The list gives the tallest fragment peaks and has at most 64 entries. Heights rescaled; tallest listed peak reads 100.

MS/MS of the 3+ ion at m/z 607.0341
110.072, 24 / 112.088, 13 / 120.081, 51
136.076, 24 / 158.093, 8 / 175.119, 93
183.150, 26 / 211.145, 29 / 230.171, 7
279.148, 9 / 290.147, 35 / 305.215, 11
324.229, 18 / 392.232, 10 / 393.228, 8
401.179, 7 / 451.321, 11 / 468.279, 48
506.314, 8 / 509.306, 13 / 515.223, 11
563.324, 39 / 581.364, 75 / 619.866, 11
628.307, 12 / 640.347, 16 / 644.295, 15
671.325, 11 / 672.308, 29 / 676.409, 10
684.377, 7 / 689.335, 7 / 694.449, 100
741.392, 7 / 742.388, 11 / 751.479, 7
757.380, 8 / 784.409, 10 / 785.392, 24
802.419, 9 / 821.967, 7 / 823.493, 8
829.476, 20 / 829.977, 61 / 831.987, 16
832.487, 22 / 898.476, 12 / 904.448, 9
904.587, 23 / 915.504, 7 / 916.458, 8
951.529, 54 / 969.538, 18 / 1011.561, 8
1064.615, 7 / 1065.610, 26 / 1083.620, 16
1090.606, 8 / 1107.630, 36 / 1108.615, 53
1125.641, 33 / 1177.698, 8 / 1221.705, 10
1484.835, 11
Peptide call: [TMTpro]-YLLPLILGGREDR, 99%
Share of listed intensity explained: 61%; From protein: Peroxisomal membrane protein PEX14 (Pex14, Q9R0A0); Neutral mass: 1818.080 Da; Order taken from the database: P4-L5, G8-E11
Fragment annotation: y1+ = 175.119; y2+ = 290.147; y6+ = 689.335; y7+ = 802.419; y8+ = 915.504; y10+ = 1125.641; y10++ = 563.324; y11++ = 619.866; y12++ = 676.409; b1+ = 468.279; b2+ = 581.364; b3+ = 694.449; b5+ = 904.587; y1-NH3+ = 158.093; y3-H2O+ = 401.179; y4-H2O++ = 279.148; y6-H2O+ = 671.325; y6-NH3+ = 672.308; y7-H2O+ = 784.409; y7-NH3+ = 785.392; y8-NH3+ = 898.476; y9-NH3+ = 1011.561; y10-H2O+ = 1107.630; y10-NH3+ = 1108.615; y11-NH3+ = 1221.705; internal-LP-CO = 183.150; internal-LP = 211.145; internal-LLP = 324.229; imm. R-NH3 = 112.088; imm. Y = 136.076; cleaved tag = 305.215

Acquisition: Sample species: Mus musculus. Liver fractions run on short gels, in-gel trypsin digestion, TMT 18-plex labelling, pooled, basic pH reverse-phase offline fractionation, nano C18 acidic LC-MS/MS (90 min) in data-dependent HCD mode. The peptides come from proteins digested with trypsin. Fragment spectra were generated by HCD and measured on Orbitrap Exploris 480.